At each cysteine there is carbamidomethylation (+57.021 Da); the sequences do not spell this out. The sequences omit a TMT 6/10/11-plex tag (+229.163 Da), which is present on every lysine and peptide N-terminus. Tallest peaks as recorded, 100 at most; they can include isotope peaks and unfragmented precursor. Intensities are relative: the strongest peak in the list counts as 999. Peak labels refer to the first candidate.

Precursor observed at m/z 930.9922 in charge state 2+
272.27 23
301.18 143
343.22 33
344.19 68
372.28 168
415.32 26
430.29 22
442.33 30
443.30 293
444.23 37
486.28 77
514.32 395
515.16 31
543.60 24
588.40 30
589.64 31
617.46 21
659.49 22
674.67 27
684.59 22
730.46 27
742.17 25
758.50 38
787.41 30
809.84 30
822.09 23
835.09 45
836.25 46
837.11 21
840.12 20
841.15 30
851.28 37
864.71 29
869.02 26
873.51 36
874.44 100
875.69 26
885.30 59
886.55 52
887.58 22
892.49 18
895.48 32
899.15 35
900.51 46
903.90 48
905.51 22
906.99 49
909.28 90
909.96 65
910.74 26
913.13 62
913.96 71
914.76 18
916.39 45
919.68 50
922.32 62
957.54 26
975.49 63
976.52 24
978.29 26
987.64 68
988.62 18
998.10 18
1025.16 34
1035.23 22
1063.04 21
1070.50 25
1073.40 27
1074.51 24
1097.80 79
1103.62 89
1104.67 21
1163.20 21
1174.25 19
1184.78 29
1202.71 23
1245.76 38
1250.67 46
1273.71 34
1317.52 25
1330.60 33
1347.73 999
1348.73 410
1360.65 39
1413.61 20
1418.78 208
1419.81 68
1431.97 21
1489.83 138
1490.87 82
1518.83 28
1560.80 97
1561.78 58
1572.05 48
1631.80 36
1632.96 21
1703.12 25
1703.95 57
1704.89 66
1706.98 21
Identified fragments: y2 = 272.27, y3 = 343.22, y4 = 430.29, y6 = 588.40, y7 = 659.49, y8 = 787.41, y9 = 874.44, y10 = 975.49, y11 = 1103.62, y12 = 1250.67, y13 = 1347.73, y14 = 1418.78, y15 = 1489.83, y16 = 1560.80, b1 = 301.18, b2 = 372.28, b3 = 443.30, b4 = 514.32, b6 = 758.50, b7 = 886.55, b8 = 987.64, b10 = 1202.71, b11 = 1273.71, b12 = 1360.65, b14 = 1518.83, y10-H2O = 957.54, a2 = 344.19, a3 = 415.32, a4 = 486.28, a6 = 730.46, b3 13C = 444.23, b4 13C = 515.16, b7 13C = 887.58, y10 13C = 976.52, b8 13C = 988.62, y11 13C = 1104.67, y13 13C = 1348.73, y14 13C = 1419.81, y15 13C = 1490.87, y16 13C = 1561.78
Interpretation: AAAAPFQTSQASASAPR [very strong, 99%]
Modifications: only the fixed ones; Molecular formula: C77[13C]4H130N23[15N]O26; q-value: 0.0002

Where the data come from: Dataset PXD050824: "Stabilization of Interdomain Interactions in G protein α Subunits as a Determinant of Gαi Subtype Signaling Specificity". The sample originates from Homo sapiens. Proteolysis: trypsin. The mass spectrometer used was Orbitrap Fusion, with CID as the fragmentation method. Low-resolution MS/MS; allow 0.5 m/z on fragment masses.